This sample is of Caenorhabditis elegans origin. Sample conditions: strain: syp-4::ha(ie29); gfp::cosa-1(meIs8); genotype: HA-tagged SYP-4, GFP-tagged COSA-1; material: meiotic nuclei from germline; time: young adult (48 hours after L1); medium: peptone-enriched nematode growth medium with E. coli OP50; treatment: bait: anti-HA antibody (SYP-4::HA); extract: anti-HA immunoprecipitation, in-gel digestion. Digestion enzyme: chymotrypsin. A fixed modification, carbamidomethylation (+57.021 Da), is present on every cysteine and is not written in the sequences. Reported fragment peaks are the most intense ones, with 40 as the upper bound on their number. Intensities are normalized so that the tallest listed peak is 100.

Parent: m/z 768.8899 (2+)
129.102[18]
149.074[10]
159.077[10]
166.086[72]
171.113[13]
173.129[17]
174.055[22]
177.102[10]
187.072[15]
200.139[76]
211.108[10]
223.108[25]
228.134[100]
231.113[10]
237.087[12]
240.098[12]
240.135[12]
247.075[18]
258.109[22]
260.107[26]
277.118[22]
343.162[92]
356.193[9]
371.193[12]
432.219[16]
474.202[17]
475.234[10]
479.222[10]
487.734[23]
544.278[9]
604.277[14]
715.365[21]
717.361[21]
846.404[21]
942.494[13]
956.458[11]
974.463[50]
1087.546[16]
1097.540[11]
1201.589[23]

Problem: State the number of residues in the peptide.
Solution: 13 residues.

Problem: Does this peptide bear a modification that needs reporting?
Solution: None to report.

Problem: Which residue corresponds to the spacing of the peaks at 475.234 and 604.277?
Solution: gap=129.043; residue=glutamate (E); residue mass=129.043

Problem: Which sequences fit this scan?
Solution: MQKSEIEQINIGF (99%)

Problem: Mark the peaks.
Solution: 166.09 -> y1, 974.46 -> b8, 260.11 -> b2, 223.11 -> y2, 487.73 -> b8 2+, 1201.59 -> b10, 717.36 -> b6, 846.40 -> b7, 1087.55 -> b9, 604.28 -> b5, 371.19 -> internal IEQ, 956.46 -> b8-H2O, 475.23 -> b4, 479.22 -> b8-NH3 2+, 356.19 -> internal QIN, 544.28 -> b9 2+